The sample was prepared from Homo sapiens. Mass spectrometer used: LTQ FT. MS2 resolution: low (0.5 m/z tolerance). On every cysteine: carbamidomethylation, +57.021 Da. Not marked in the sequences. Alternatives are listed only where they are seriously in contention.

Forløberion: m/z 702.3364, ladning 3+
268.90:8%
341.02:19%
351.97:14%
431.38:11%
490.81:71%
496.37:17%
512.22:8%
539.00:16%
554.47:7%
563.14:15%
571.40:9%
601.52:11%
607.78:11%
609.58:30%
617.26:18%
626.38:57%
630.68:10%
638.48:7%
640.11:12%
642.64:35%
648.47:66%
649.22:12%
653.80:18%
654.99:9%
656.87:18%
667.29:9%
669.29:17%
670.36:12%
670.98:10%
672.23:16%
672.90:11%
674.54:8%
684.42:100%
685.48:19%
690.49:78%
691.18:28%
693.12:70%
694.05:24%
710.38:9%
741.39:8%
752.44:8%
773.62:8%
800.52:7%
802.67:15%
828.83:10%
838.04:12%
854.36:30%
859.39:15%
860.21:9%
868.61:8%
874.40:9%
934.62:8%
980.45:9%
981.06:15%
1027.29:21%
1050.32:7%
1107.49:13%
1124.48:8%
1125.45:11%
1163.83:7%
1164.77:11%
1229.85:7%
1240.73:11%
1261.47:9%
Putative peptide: no reliable match
Precursor neutral mass: 2103.987 Da